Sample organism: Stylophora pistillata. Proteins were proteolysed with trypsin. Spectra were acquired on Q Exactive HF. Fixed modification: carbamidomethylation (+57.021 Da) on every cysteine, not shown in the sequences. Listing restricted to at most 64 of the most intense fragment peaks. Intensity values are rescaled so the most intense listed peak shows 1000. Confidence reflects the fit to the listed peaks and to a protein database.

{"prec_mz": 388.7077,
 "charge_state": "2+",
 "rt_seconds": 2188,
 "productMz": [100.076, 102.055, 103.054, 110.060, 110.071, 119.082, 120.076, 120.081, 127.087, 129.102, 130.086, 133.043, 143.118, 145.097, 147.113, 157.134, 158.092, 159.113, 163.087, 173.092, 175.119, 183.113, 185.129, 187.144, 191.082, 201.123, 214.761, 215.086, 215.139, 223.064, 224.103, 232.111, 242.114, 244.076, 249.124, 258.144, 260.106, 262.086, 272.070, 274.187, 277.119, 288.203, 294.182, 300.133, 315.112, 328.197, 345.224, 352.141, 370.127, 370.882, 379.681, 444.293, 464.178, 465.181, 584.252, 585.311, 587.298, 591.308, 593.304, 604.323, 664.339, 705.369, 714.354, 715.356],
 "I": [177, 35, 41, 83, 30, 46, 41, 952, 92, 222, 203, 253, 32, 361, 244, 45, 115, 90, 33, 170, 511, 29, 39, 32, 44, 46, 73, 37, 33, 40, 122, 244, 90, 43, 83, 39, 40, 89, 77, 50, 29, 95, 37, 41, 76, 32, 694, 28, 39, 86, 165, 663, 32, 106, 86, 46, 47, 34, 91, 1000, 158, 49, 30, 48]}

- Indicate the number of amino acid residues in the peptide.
  Peptide length = 7 residues.

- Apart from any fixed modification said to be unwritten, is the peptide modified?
  No, nothing to report.

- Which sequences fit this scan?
  ATCVGLR (very high)

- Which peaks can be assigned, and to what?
  604.323 -> y5; 345.224 -> y3; 444.293 -> y4; 175.119 -> y1; 145.097 -> a2; 133.043 -> immonium C(cam); 232.111 -> int. CV-CO; 173.092 -> b2; 158.092 -> y1-NH3; 288.203 -> y2; 262.086 -> int. TC; 315.112 -> b3-H2O; 705.369 -> y6; 587.298 -> y5-NH3; 244.076 -> int. TC-H2O; 260.106 -> int. CV; 328.197 -> y3-NH3

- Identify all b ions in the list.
  b2.

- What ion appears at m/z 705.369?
  The m/z 705.369 peak is y6, meaning the last 6 residues (TCVGLR), charge 1+.